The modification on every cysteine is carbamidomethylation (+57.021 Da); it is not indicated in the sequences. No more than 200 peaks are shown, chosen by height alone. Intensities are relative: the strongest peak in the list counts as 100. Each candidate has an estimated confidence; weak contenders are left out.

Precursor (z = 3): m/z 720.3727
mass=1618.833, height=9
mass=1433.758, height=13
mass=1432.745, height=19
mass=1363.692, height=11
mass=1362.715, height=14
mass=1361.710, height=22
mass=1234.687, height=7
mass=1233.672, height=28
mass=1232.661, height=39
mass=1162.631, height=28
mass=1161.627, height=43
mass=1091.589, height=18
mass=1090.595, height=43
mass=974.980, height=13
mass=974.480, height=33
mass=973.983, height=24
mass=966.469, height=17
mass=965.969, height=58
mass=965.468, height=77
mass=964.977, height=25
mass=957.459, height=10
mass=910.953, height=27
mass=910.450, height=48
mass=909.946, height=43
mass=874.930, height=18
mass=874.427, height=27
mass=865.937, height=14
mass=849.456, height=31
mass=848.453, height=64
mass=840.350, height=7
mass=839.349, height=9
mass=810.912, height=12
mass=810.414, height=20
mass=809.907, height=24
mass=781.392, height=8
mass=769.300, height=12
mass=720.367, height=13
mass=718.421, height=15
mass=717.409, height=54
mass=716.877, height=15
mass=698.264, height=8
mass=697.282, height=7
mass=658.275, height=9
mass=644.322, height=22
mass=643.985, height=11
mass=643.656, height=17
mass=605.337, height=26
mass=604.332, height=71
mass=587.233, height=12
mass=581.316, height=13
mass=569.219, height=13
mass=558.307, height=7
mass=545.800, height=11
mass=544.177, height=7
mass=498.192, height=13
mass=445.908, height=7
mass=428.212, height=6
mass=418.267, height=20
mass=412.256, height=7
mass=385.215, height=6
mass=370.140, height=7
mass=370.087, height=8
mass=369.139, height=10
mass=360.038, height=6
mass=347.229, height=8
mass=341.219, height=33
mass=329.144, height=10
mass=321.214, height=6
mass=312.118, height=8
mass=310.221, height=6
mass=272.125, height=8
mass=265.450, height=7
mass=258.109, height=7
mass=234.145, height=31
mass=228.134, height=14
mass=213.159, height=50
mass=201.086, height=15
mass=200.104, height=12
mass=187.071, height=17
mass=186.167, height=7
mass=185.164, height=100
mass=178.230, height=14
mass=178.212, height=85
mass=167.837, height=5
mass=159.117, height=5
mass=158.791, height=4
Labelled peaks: y2+ at 234.15, y3+ at 347.23, y4+ at 418.27, y6+ at 604.33, y7+ at 717.41, y8+ at 848.45, y9+ at 1090.60, y9++ at 545.80, y10+ at 1161.63, y10++ at 581.32, y11+ at 1232.66, y12+ at 1361.71, y13+ at 1432.75, y13++ at 716.88, y14++ at 781.39, y15+ at 1618.83, y15++ at 809.91, y16++ at 874.43, y17++ at 909.95, y18++ at 973.98, b2+ at 213.16, b3+ at 341.22, b4+ at 412.26, y18-H2O++ at 964.98, y18-NH3++ at 965.47, a2+ at 185.16, p+++ at 720.37, int(EG) at 187.07, int(QA) at 200.10, int(AE) at 201.09, int(VQ) at 228.13, int(AEG) at 258.11, int(AEA) at 272.13, int(QAE) at 329.14, int(VQAE) at 428.21, int(AK(gg)ML) at 558.31, a2+ M+1 at 186.17, y6+ M+1 at 605.34, y15++ M+1 at 810.41, y15++ M+2 at 810.91, y8+ M+1 at 849.46, y16++ M+1 at 874.93, y17++ M+1 at 910.45, y17++ M+2 at 910.95, y18-NH3++ M+1 at 965.97, y18-NH3++ M+2 at 966.47, y18++ M+1 at 974.48, y18++ M+2 at 974.98, y9+ M+1 at 1091.59, y10+ M+1 at 1162.63, y11+ M+1 at 1233.67, y12+ M+1 at 1362.72, y13+ M+1 at 1433.76
Likeliest peptide: IVQAEGEAEAAK(gg)MLGEALSK
Conf.: very high, 99%
Formula: C91H155N25O33S
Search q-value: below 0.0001
Protein match: Prohibitin-2 (PHB2, Q99623)
Taxon: Homo sapiens

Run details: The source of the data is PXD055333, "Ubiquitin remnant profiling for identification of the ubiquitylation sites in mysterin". Sample from Homo sapiens. Sample details: strain: HEK293T; material: cells; genotype: mysterin ATPase mutant (K2426A/K2775A) overexpression; extract: K-ε-GG ubiquitin remnant peptide enrichment. The sample was digested using trypsin. The instrument in this experiment was Orbitrap Fusion Lumos; ions were fragmented by HCD.